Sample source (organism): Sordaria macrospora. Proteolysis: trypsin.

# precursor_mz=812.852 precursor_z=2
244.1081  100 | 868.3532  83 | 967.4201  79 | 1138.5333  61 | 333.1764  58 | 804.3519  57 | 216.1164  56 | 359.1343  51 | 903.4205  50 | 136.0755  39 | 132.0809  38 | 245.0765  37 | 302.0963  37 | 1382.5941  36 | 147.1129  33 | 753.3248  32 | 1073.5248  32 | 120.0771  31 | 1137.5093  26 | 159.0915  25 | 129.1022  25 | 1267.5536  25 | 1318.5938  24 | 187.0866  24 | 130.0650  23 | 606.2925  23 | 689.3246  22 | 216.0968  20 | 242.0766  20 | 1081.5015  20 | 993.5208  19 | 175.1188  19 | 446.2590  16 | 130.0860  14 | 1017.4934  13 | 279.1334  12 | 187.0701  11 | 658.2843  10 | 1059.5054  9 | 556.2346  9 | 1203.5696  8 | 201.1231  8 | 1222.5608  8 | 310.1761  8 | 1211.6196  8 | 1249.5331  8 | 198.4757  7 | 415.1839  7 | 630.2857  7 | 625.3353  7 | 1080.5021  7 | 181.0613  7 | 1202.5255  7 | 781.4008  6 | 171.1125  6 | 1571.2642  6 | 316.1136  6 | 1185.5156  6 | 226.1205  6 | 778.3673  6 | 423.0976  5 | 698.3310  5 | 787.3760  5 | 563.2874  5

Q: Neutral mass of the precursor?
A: 1623.689 Da [(m/z − 1.00728) × 2].

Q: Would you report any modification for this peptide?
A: Yes, as follows: oxidation on M9 and carbamidomethylation on C10.

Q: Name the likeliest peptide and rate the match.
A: GWDEGLVDM[+15.9949]C[+57.0215]IGEK, probability 99%

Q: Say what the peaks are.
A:
m/z 147.1129: y1
m/z 333.1764: y3
m/z 446.2590: y4
m/z 606.2925: y5
m/z 753.3248: y6
m/z 868.3532: y7
m/z 967.4201: y8
m/z 1080.5021: y9
m/z 244.1081: b2
m/z 359.1343: b3
m/z 658.2843: b6
m/z 129.1022: y1-H2O
m/z 130.0860: y1-NH3
m/z 689.3246: y6-CH4SO
m/z 804.3519: y7-CH4SO
m/z 903.4205: y8-CH4SO
m/z 1073.5248: y10-CH4SO
m/z 1249.5331: y11-NH3
m/z 216.1164: a2
m/z 630.2857: a6
m/z 171.1125: int GL
m/z 187.0701: int EG
m/z 245.0765: int DE
m/z 302.0963: int DEG
m/z 415.1839: int DEGL
m/z 423.0976: int DM[+15.9949]C[+57.0215]
m/z 159.0915: imm(W)

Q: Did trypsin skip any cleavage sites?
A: There are none.

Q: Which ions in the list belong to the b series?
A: b2, b3 and b6.